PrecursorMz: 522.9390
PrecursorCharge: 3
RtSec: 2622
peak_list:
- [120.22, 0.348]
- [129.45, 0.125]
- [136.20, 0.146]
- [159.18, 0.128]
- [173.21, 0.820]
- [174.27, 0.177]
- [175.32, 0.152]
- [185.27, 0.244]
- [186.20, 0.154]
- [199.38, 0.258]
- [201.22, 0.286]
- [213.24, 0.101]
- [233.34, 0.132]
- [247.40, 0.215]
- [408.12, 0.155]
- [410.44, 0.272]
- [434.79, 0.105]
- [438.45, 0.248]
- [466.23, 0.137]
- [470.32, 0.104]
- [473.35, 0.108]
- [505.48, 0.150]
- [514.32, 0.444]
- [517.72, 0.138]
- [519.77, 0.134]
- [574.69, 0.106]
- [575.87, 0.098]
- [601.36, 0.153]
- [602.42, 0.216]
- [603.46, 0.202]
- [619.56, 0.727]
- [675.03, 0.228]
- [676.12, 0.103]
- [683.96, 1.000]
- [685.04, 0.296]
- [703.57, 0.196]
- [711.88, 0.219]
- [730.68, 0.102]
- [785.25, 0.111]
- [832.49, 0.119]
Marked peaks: [(434.79, "y7++"), (470.32, "y8++"), (519.77, "y9++"), (619.56, "y11++"), (683.96, "y12++"), (173.21, "a2"), (201.22, "b2 or b4++")]
Interpretation: SLEAQVAHADQQ[+0.9840]LR
Estimated confidence: 50%
Also possible: SLEAQVAHADQ[+0.9840]QLR (prob. 30%)
The peaks do not settle the modification site.

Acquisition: Sample: Mus musculus. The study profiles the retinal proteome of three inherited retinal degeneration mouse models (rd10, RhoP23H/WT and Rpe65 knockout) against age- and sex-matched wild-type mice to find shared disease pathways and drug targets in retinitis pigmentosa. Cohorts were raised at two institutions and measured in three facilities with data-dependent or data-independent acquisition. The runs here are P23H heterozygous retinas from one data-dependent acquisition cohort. The sample: material: retina; genotype: RhoP23H/WT heterozygous; health: retinitis pigmentosa model (autosomal dominant). Proteolysis: trypsin. The fragmentation method was HCD, and the measurements were made on Orbitrap Fusion Lumos. Fragments were measured at unit resolution, so match them within 0.5 m/z.